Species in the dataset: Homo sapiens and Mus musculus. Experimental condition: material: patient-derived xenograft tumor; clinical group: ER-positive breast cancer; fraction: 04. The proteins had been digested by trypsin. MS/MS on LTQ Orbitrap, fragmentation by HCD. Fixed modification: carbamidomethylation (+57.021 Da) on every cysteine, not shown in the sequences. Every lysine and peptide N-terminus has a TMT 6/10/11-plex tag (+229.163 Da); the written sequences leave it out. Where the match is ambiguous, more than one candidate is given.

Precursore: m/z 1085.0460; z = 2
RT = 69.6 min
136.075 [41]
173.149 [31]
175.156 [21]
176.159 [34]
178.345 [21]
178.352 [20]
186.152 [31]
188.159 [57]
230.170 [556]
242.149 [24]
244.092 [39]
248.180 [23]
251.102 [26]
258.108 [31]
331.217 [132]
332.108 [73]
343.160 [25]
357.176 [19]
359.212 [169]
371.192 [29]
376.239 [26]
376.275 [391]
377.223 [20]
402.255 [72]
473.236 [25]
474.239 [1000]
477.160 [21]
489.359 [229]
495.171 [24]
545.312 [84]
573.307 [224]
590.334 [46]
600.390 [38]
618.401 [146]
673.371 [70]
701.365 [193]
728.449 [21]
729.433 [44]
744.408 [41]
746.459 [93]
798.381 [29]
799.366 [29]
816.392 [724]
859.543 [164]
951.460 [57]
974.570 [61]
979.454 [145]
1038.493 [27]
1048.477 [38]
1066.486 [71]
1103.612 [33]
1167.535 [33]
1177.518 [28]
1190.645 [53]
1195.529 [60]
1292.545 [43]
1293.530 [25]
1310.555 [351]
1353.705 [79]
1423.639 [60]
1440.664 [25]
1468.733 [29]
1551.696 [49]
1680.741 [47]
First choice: EDVQDYSEDLQEIK
How sure: 0.99
Chemical formula: C88[13C]8H151N19[15N]2O35 | Intensity explained: 92% | Bond coverage: 13 of 13 | Observed mass: 2168.077 Da
Peak annotations:
Y immonium	136.075
tag ion	230.170
internal LQ	242.149
internal QD	244.092
internal YS	251.102
internal QE	258.108
a1	331.217
internal SED	332.108
internal DVQ	343.160
internal DLQ	357.176
b1	359.212
internal LQE	371.192
y1	376.275
b2	474.239
y2	489.359
internal DYSE	495.171
a3	545.312
b3	573.307
y3-H2O	600.390
y3	618.401
a4	673.371
b4	701.365
y4-H2O	728.449
y4-NH3	729.433
y4	746.459
b5-H2O	798.381
b5-NH3	799.366
b5	816.392
y5	859.543
a6	951.460
y6	974.570
b6	979.454
a7	1038.493
b7-H2O	1048.477
b7	1066.486
y7	1103.612
a8	1167.535
b8-H2O	1177.518
y8	1190.645
b8	1195.529
b9-H2O	1292.545
b9-NH3	1293.530
b9	1310.555
y9	1353.705
b10	1423.639
y10	1468.733
b11	1551.696
b12	1680.741